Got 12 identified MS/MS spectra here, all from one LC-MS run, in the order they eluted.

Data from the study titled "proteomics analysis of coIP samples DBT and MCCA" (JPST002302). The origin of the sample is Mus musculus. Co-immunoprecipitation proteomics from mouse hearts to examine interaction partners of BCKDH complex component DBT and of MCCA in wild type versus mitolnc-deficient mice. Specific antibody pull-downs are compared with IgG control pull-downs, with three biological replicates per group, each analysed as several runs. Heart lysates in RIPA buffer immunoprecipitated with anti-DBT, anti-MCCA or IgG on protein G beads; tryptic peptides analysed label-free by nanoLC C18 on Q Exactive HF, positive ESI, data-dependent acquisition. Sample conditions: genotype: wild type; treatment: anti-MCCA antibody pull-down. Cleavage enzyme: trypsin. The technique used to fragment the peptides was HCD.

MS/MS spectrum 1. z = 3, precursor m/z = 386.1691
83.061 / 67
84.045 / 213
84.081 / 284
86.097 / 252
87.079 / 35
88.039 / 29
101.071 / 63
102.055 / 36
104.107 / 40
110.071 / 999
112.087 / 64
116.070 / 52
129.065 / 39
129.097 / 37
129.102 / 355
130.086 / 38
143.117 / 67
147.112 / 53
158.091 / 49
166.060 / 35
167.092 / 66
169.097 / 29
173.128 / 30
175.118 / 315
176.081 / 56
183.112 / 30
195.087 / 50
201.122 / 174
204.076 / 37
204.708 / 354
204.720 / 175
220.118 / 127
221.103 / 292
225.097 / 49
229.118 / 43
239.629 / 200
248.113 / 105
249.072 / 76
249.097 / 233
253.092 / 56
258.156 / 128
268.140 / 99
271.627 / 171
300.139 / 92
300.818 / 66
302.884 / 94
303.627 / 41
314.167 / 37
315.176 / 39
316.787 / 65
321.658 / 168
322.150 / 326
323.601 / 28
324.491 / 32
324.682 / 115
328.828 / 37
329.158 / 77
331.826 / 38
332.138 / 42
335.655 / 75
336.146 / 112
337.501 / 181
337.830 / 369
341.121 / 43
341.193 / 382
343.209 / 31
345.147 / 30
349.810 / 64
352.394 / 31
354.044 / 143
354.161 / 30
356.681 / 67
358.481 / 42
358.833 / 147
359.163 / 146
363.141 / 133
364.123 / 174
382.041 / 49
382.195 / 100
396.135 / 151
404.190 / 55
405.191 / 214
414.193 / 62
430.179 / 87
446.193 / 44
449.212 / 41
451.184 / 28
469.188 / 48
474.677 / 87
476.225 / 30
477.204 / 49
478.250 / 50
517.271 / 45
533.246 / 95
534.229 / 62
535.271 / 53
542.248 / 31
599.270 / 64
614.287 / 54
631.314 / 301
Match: QHDLGHM(+15.99)M(+15.99)R (99%)
Calculated monoisotopic mass: 1155.4913 Da
Error: -5.1 ppm
Share of listed intensity explained: 39%
Marked peaks:
imm(Q-NH3): 84.045
imm(L/I): 86.097
imm(D): 88.039
a1: 101.071
imm(H): 110.071
imm(R-NH3): 112.087
y1-NH3: 158.091
y1: 175.118
b2-H2O: 248.113
b2-NH3: 249.097
y2-CH4SO: 258.156
y4-CH4SO^2: 271.627
y5-CH4SO^2: 300.139
y4^2: 303.627
y2: 322.150
y5^2: 332.138
b6-H2O^2: 335.655
b6-NH3^2: 336.146
b3-H2O: 363.141
b3-NH3: 364.123
y3-CH4SO: 405.191
y7-CH4SO^2: 414.193
y7^2: 446.193
y3: 469.188
b4-H2O: 476.225
b4-NH3: 477.204
b5-H2O: 533.246
b5-NH3: 534.229
y4-CH4SO: 542.248
y5-CH4SO: 599.270

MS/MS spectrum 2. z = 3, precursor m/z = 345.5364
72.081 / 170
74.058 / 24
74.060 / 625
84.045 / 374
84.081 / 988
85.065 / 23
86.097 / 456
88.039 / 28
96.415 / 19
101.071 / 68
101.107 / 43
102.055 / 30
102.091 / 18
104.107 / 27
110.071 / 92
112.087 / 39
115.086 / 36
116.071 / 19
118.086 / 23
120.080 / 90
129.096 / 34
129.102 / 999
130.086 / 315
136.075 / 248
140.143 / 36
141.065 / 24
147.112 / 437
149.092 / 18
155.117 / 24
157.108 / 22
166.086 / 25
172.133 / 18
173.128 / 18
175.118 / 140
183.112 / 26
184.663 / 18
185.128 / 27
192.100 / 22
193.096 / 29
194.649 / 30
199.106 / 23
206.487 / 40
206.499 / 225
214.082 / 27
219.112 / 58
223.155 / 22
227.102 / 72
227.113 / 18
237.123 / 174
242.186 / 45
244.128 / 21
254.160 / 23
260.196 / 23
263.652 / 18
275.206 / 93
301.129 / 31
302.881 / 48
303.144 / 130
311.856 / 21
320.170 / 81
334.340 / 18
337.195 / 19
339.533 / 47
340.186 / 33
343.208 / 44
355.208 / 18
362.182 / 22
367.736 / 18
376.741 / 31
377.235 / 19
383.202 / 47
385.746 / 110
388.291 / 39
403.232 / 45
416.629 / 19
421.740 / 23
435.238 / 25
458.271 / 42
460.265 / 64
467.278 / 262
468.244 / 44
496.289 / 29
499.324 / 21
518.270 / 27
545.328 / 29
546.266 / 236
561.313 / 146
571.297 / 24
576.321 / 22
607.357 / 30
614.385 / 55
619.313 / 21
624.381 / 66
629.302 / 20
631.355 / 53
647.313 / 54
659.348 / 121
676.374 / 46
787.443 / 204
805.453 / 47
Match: TYRPEIKK (99%)
Calculated monoisotopic mass: 1033.5920 Da
Error: -4.5 ppm
Share of listed intensity explained: 65%
Marked peaks:
y1^2: 74.060
imm(E-H2O): 84.045
imm(K-NH3): 84.081
imm(L/I): 86.097
imm(K): 101.107
imm(E): 102.055
imm(R-NH3): 112.087
y1-H2O: 129.102
y1-NH3: 130.086
imm(Y): 136.075
y1: 147.112
y3^2: 194.649
a2: 237.123
y2: 275.206
y7^3: 311.856
p-H2O^3: 339.533
int(PEI): 340.186
y6-H2O^2: 376.741
y6-NH3^2: 377.235
int(RPE): 383.202
y6^2: 385.746
y3: 388.291
y7-H2O^2: 458.271
y7^2: 467.278
int(RPEI): 496.289
y4-H2O: 499.324
b4: 518.270
int(YRPE): 546.266
y5: 614.385
b5-H2O: 629.302
b5: 647.313

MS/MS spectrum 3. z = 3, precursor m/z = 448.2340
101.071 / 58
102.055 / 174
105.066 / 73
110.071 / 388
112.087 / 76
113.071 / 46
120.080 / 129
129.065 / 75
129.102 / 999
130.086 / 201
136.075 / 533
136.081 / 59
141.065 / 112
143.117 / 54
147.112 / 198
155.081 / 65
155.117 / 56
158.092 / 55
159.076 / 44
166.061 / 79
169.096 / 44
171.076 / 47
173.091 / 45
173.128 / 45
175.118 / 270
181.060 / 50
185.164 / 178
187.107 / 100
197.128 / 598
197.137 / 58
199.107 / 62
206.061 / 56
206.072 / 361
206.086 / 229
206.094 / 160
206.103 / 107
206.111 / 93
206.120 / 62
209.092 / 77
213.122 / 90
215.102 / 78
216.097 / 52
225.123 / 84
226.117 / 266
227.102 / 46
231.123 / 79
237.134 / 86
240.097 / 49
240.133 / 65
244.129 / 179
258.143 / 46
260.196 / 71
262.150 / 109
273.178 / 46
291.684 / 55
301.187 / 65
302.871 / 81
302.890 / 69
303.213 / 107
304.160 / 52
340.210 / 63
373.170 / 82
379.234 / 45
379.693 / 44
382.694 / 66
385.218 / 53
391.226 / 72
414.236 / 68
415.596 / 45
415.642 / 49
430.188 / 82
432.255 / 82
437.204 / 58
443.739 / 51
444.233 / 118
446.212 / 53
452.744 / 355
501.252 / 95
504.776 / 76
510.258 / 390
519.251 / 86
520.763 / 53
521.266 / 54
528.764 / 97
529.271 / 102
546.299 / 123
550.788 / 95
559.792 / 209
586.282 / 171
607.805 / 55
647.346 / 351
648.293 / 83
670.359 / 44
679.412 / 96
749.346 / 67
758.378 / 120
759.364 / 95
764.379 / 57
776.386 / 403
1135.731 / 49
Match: (-17.03)-QLVDKETNERK (99%)
Calculated monoisotopic mass: 1341.6888 Da
Error: -6.4 ppm
Share of listed intensity explained: 43%
Marked peaks:
imm(Q): 101.071
imm(E): 102.055
imm(R-NH3): 112.087
y1-H2O: 129.102
y1-NH3: 130.086
y1: 147.112
a2: 197.128
b2: 225.123
y2: 303.213
int(DKE): 373.170
y6-H2O^2: 379.693
y3: 432.255
y7-H2O^2: 443.739
y7-NH3^2: 444.233
y7^2: 452.744
y8-H2O^2: 501.252
y8^2: 510.258
y4-NH3: 529.271
y4: 546.299
y9-H2O^2: 550.788
y9^2: 559.792
y5: 647.346
y6-H2O: 758.378
y6-NH3: 759.364
y6: 776.386

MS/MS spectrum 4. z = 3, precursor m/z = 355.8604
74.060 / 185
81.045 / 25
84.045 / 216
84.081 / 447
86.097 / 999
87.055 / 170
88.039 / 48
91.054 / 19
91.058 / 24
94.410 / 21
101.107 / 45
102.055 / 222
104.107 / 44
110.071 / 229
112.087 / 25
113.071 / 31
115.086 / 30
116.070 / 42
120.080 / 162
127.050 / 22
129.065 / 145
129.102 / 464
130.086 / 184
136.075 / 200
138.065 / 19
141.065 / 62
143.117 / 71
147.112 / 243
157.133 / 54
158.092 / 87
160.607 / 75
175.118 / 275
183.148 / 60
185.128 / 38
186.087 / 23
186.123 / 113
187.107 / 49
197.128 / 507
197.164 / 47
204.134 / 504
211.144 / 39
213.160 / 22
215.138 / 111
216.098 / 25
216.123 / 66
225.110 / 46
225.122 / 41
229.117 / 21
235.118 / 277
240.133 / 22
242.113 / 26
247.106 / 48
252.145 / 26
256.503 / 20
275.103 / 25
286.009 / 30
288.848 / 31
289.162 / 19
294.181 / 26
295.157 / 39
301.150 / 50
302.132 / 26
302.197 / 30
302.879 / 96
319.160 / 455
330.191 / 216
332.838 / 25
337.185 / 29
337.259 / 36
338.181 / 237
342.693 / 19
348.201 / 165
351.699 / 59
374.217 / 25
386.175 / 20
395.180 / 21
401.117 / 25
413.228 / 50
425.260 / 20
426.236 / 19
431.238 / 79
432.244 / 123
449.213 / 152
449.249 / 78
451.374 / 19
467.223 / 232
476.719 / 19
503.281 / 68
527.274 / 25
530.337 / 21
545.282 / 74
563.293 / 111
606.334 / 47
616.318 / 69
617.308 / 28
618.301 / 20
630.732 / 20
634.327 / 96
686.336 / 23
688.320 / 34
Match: HPITNAIDGK (99%)
Calculated monoisotopic mass: 1064.5615 Da
Error: -2.0 ppm
Share of listed intensity explained: 66%
Marked peaks:
y1^2: 74.060
imm(K-NH3): 84.081
imm(L/I): 86.097
imm(N): 87.055
imm(D): 88.039
imm(K): 101.107
imm(H): 110.071
y1-H2O: 129.102
y1-NH3: 130.086
y1: 147.112
int(AI-CO): 157.133
int(NA-CO): 158.092
int(PI-CO): 183.148
int(AI): 185.128
int(NA): 186.087
y2-H2O: 186.123
y2-NH3: 187.107
int(IT-H2O): 197.128
y2: 204.134
int(PI): 211.144
int(IT): 215.138
int(TN): 216.098
b4-H2O^2: 216.123
int(ID): 229.117
b2: 235.118
y5^2: 252.145
y3-H2O: 301.150
y3-NH3: 302.132
y3: 319.160
b3-H2O: 330.191
b3: 348.201
int(PITN): 426.236
b4-H2O: 431.238
y4: 432.244
b4: 449.249
y5: 503.281
b5-H2O: 545.282
b5: 563.293
a6: 606.334
b6-H2O: 616.318
b6-NH3: 617.308
b6: 634.327

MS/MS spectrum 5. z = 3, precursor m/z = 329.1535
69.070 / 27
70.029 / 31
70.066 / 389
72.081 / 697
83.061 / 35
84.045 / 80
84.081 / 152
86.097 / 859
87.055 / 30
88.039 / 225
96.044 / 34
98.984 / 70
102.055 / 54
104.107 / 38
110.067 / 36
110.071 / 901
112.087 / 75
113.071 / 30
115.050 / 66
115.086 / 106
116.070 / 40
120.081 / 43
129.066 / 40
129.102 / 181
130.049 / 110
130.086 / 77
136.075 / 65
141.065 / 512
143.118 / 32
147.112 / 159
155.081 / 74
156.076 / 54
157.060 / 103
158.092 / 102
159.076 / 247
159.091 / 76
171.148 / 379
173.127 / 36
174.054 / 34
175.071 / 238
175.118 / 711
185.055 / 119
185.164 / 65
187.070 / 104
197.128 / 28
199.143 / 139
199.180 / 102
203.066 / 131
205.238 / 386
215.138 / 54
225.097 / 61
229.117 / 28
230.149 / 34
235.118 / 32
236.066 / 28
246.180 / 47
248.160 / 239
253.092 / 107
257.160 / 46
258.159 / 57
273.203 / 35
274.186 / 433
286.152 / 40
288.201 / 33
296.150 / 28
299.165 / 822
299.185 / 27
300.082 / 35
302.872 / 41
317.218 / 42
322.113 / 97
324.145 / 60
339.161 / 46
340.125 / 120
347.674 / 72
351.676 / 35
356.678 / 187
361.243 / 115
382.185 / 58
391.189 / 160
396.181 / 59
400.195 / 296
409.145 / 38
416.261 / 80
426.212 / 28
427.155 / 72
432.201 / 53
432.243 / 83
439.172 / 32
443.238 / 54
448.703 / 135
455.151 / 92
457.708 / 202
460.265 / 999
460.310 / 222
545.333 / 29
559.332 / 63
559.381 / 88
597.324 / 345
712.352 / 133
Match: ADSDHWVR (99%)
Calculated monoisotopic mass: 984.4413 Da
Error: -2.7 ppm
Share of listed intensity explained: 56%
Marked peaks:
imm(V): 72.081
imm(D): 88.039
imm(H): 110.071
imm(R-NH3): 112.087
y1-NH3: 158.092
a2: 159.076
imm(W): 159.091
int(DS-CO): 175.071
y1: 175.118
int(DS-H2O): 185.055
b2: 187.070
int(DS): 203.066
int(DH-CO): 225.097
int(DH): 253.092
y2-NH3: 257.160
int(WV-CO): 258.159
y2: 274.186
int(WV): 286.152
int(HW-CO): 296.150
y4^2: 299.165
int(SDH-H2O): 322.113
int(HW): 324.145
int(SDH): 340.125
y5-H2O^2: 347.674
y5^2: 356.678
y6-H2O^2: 391.189
y6^2: 400.195
int(DHW): 439.172
y3-NH3: 443.238
y7-H2O^2: 448.703
int(DSDH): 455.151
y7^2: 457.708
y3: 460.265
y4: 597.324
y5: 712.352

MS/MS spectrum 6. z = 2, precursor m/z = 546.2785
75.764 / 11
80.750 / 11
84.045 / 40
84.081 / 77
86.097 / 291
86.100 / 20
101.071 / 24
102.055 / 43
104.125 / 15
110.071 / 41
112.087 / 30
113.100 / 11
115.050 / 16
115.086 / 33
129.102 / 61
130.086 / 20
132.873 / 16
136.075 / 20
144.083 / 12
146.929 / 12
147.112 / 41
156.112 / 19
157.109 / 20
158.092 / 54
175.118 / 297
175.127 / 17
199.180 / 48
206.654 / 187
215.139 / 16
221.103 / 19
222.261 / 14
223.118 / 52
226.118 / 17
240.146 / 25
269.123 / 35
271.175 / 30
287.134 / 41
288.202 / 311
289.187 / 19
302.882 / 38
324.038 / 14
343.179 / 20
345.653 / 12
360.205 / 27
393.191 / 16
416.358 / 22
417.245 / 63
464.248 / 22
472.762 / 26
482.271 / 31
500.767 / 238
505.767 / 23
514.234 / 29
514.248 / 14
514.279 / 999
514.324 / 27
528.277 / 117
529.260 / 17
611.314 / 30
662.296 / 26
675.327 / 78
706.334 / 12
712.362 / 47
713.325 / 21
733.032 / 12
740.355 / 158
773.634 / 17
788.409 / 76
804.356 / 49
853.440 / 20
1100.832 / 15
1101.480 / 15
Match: M(+15.99)RIEEEIR (99%)
Calculated monoisotopic mass: 1090.5441 Da
Error: -1.5 ppm
Share of listed intensity explained: 64%
Marked peaks:
imm(E-H2O): 84.045
imm(L/I): 86.097
imm(E): 102.055
imm(R-NH3): 112.087
y1-H2O: 157.109
y1-NH3: 158.092
y1: 175.118
b2-CH4SO: 240.146
y2-NH3: 271.175
y2: 288.202
y3: 417.245
y7-NH3^2: 464.248
y7^2: 472.762
b4-CH4SO: 482.271
p-CH4SO^2: 514.279
y4-H2O: 528.277
y4-NH3: 529.260
b5-CH4SO: 611.314
y5: 675.327
b6-CH4SO: 740.355
y6: 788.409
b6: 804.356
b7-CH4SO: 853.440

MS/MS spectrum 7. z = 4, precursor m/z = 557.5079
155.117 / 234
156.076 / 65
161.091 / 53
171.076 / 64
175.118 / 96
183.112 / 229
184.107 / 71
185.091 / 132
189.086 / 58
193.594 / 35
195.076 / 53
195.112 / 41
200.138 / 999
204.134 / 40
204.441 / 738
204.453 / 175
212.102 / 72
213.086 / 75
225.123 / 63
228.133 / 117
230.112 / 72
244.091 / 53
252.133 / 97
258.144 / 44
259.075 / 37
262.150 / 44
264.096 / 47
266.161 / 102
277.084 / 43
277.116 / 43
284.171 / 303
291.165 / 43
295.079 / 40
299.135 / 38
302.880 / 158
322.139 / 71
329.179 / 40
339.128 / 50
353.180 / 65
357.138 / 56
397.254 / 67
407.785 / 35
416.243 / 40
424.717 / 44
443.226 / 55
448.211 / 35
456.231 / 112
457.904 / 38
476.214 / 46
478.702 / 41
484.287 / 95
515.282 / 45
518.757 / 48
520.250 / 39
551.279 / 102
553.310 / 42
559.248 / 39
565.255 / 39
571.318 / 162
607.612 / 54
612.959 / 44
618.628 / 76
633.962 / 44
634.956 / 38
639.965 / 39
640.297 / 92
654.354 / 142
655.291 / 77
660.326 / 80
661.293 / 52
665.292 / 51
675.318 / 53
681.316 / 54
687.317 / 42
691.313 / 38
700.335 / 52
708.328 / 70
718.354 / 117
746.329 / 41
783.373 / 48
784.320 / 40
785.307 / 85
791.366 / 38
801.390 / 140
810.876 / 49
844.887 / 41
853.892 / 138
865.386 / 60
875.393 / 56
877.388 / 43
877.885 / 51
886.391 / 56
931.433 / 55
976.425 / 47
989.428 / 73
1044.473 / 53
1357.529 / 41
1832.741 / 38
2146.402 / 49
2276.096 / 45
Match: NIQTSGFKDQNEM(+15.99)M(+15.99)SSLHK (90%)
Calculated monoisotopic mass: 2226.0045 Da
Error: -0.9 ppm
Share of listed intensity explained: 30%
Marked peaks:
a2: 200.138
b2: 228.133
y2-H2O: 266.161
y2: 284.171
y3: 397.254
y4: 484.287
y5-H2O: 553.310
y5: 571.318
y6-CH4SO: 654.354
y6-H2O: 700.335
y6: 718.354
b13-H2O^2: 746.329
y7-CH4SO: 801.390
y7: 865.386
y8-H2O: 976.425
y9-CH4SO: 1044.473

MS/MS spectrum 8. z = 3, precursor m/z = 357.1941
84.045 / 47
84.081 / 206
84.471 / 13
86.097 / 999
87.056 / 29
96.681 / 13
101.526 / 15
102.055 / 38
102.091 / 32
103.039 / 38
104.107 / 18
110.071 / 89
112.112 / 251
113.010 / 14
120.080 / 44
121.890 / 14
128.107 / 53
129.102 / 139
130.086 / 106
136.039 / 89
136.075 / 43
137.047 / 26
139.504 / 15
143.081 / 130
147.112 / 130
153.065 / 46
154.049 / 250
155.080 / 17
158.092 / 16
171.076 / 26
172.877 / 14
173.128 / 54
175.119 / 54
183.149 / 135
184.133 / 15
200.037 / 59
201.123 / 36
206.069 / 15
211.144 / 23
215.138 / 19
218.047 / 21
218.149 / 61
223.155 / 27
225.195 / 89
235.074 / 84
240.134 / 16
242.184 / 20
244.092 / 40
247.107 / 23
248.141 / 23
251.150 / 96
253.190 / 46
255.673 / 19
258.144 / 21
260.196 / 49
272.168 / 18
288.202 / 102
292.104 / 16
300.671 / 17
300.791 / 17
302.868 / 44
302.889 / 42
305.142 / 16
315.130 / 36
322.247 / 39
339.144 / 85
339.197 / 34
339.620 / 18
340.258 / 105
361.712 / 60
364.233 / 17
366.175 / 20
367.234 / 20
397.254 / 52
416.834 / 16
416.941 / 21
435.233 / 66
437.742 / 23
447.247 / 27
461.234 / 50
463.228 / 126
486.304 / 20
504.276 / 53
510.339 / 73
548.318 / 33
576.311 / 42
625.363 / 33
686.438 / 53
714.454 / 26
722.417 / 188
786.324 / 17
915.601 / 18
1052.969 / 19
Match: ISM(+15.99)PDLHLK (99%)
Calculated monoisotopic mass: 1068.5638 Da
Error: -3.1 ppm
Share of listed intensity explained: 45%
Marked peaks:
imm(K-NH3): 84.081
imm(L/I): 86.097
imm(H): 110.071
y1-H2O: 129.102
y1-NH3: 130.086
y1: 147.112
a2: 173.128
b2: 201.123
y2-H2O: 242.184
y4^2: 255.673
y2: 260.196
y6^2: 361.712
int(LHL): 364.233
int(DLH): 366.175
y3: 397.254
y7^2: 435.233
int(PDLH): 463.228
y4: 510.339
int(PDLHL): 576.311
y5: 625.363
y6: 722.417

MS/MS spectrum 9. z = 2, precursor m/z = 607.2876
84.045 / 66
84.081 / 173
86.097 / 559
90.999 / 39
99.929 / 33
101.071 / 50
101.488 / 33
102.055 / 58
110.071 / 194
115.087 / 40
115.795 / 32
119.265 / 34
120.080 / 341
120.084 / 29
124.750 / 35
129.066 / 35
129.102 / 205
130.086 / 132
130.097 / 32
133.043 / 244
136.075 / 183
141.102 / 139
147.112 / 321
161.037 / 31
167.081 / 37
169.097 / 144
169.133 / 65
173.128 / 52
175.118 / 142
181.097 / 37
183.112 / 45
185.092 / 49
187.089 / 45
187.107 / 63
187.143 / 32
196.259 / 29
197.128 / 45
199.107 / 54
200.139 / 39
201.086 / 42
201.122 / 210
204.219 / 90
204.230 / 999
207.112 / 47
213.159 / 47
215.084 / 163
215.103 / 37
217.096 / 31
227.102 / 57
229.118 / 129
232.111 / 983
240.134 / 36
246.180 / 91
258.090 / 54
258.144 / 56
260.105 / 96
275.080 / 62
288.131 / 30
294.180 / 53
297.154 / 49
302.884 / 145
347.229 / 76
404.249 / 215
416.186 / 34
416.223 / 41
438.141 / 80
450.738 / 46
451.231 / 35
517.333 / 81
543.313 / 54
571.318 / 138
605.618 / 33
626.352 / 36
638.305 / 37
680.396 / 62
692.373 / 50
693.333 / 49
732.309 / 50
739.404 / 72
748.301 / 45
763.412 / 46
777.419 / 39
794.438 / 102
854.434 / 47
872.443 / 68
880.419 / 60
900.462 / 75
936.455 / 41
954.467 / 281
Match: C(+57.02)VC(+57.02)NYLGTVK (99%)
Calculated monoisotopic mass: 1212.5631 Da
Error: -2.0 ppm
Share of listed intensity explained: 43%
Marked peaks:
imm(K-NH3): 84.081
imm(L/I): 86.097
y1-H2O: 129.102
y1-NH3: 130.086
a1: 133.043
imm(Y): 136.075
y1: 147.112
a2: 232.111
int(GTV-H2O): 240.134
y2: 246.180
int(GTV): 258.144
b2: 260.105
y3: 347.229
y4: 404.249
int(C(+57.02)NY): 438.141
y5: 517.333
y6: 680.396
y7: 794.438
y8-H2O: 936.455
y8: 954.467

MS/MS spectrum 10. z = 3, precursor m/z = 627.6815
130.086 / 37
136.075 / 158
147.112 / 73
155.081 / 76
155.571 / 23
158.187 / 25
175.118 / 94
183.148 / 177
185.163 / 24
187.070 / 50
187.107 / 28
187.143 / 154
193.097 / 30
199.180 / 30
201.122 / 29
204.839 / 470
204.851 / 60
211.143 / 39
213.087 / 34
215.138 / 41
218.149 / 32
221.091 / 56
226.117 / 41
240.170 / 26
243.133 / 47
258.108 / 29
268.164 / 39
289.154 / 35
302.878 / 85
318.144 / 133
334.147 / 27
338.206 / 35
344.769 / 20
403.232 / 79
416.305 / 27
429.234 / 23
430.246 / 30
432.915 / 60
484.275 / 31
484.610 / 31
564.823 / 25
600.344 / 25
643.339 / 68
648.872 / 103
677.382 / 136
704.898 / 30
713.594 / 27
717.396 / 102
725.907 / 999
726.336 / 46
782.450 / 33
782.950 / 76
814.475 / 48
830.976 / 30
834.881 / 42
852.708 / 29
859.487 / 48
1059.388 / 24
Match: YGPLPGPAASRPATVGLTR (99%)
Calculated monoisotopic mass: 1880.0268 Da
Error: -2.2 ppm
Share of listed intensity explained: 59%
Marked peaks:
imm(Y): 136.075
int(GP): 155.081
y1: 175.118
int(PL-CO): 183.148
int(LT-CO): 187.143
a2: 193.097
int(TV): 201.122
int(PL): 211.143
int(LT): 215.138
b2: 221.091
int(GPA): 226.117
int(GPL): 268.164
b3: 318.144
y11^2: 564.823
y12^2: 600.344
y13^2: 648.872
y14^2: 677.382
y15-NH3^2: 717.396
y15^2: 725.907
y16^2: 782.450
y8: 814.475
y17^2: 830.976
y18^2: 859.487

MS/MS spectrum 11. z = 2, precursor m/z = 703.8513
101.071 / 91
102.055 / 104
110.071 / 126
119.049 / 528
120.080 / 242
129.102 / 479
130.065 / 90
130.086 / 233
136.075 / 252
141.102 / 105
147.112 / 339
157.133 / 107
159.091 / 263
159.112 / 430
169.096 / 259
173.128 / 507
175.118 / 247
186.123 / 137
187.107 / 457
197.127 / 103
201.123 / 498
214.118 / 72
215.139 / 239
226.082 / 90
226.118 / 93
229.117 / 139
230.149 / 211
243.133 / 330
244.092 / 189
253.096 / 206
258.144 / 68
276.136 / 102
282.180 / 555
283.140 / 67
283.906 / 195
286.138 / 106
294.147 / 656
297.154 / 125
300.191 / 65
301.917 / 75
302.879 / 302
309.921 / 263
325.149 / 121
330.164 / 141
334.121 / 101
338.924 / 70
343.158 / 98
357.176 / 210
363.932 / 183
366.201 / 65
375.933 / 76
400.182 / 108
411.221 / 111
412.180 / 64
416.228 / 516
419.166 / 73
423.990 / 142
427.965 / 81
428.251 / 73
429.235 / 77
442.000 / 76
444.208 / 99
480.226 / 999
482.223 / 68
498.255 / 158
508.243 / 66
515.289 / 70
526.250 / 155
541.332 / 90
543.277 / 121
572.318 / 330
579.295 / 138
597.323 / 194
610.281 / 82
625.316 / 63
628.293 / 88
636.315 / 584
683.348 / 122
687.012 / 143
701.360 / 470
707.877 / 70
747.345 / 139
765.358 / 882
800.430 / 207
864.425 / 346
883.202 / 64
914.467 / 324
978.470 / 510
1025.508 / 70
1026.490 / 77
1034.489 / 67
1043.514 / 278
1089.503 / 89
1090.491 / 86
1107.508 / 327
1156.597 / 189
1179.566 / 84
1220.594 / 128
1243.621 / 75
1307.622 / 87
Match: VSLENVEGVWM(+15.99)K (99%)
Calculated monoisotopic mass: 1405.6912 Da
Error: -2.2 ppm
Share of listed intensity explained: 61%
Marked peaks:
imm(E): 102.055
y1-H2O: 129.102
y1-NH3: 130.086
y1: 147.112
imm(W): 159.091
a2: 159.112
b2-H2O: 169.096
b2: 187.107
y2-CH4SO: 230.149
y2-H2O: 276.136
b3-H2O: 282.180
int(VEG): 286.138
y2: 294.147
b3: 300.191
int(ENV-H2O): 325.149
int(SLE): 330.164
int(ENV): 343.158
int(LEN): 357.176
int(NVEG): 400.182
b4-H2O: 411.221
y3-CH4SO: 416.228
b4: 429.235
int(SLEN): 444.208
y3: 480.226
b5-NH3: 526.250
b5: 543.277
y5-CH4SO: 572.318
y4: 579.295
b6-NH3: 625.316
y5: 636.315
y6-CH4SO: 701.360
y6-H2O: 747.345
y6: 765.358
y7-CH4SO: 800.430
y7: 864.425
y8-CH4SO: 914.467
y8: 978.470
y9-CH4SO: 1043.514
y9-H2O: 1089.503
y9-NH3: 1090.491
y9: 1107.508
y10-CH4SO: 1156.597
y10: 1220.594
y11-CH4SO: 1243.621
y11: 1307.622

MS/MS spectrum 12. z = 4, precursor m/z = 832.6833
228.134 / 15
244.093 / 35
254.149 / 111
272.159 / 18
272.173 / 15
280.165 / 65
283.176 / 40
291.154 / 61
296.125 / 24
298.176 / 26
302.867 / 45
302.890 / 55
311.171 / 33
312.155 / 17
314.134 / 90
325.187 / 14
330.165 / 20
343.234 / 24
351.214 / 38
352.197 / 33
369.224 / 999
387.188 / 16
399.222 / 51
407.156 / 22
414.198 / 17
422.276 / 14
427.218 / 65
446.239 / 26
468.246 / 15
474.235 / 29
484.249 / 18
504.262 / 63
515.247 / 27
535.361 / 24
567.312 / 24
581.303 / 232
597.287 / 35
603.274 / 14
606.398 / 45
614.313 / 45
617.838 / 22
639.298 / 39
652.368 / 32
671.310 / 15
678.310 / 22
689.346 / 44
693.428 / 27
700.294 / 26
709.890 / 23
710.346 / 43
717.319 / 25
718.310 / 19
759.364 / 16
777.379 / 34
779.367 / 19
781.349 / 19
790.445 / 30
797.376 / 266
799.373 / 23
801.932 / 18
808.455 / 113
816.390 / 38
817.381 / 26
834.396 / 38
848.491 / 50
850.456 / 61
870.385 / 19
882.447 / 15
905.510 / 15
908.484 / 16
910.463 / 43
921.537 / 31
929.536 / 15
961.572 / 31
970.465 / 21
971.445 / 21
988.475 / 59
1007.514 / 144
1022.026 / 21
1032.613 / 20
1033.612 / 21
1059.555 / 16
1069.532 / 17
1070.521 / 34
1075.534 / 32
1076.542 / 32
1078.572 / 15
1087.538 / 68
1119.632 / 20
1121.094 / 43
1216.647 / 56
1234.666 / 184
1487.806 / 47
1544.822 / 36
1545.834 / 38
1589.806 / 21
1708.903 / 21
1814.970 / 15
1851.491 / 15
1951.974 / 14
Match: VTAVNEYGPGVPTDIPKPVLASDPLSEPDPPR (99%)
Calculated monoisotopic mass: 3326.7034 Da
Error: +0.2 ppm
Share of listed intensity explained: 68%
Marked peaks:
int(NE): 244.093
b3-H2O: 254.149
b3: 272.159
y2: 272.173
int(VPT-H2O): 280.165
y5^2: 291.154
int(PTD-H2O): 296.125
int(VPT): 298.176
int(GPGV): 311.171
int(TDI-H2O): 312.155
int(PTD): 314.134
int(TDI): 330.165
y3-H2O: 351.214
y3-NH3: 352.197
y3: 369.224
int(LASD): 387.188
int(NEY): 407.156
int(AVNE): 414.198
int(PKPV): 422.276
int(PTDI): 427.218
b5-NH3: 468.246
y4: 484.249
y9^2: 504.262
int(PKPVL): 535.361
y5: 581.303
b6-NH3: 597.287
int(PKPVLA): 606.398
b6: 614.313
int(PLSEPD): 639.298
int(PTDIPK): 652.368
y6: 710.346
b7-H2O: 759.364
b7: 777.379
y7-H2O: 779.367
y7: 797.376
b8-H2O: 816.390
b8-NH3: 817.381
b8: 834.396
y16-H2O^2: 850.456
y8: 910.463
b10-H2O: 970.465
b10-NH3: 971.445
b10: 988.475
y9: 1007.514
y19^2: 1022.026
b11-H2O: 1069.532
b11-NH3: 1070.521
b11: 1087.538
y21^2: 1121.094
y15: 1589.806
y17: 1814.970